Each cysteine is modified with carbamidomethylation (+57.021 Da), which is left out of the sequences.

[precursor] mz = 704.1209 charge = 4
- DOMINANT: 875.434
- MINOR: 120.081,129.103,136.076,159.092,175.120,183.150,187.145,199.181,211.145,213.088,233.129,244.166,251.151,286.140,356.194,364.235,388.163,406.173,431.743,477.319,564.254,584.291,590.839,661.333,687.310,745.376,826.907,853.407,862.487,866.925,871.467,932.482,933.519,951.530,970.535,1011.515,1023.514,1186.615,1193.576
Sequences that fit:
* IHLISTQSAIPYALRVELEDW[Dioxidation]NGR - tentative
Peak identities:
- immonium Y, 136.076
- immonium W, 159.092
- y1, 175.120
- internal IP-28, 183.150
- internal IP, 211.145
- b2, 251.151
- b3, 364.235
- b8-18^2, 431.743
- b4, 477.319
- y4, 564.254
- y12^2, 745.376
- y13^2, 826.907
- b8-18, 862.487
- y14-17^2, 866.925
- y14^2, 875.434
- b9-18, 933.519
- b9, 951.530

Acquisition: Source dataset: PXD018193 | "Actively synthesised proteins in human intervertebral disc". The material is from Homo sapiens. Recorded for this sample: material: nucleus pulposus; treatment: ex vivo explant culture with heavy arginine and lysine in hypoxia (1% oxygen); time: 7 days; medium: arginine- and lysine-free alpha-MEM with 10% dialysed FBS, Arg6 and Lys4. Digest: trypsin. Fragmentation by HCD; spectra measured on Orbitrap Fusion Lumos.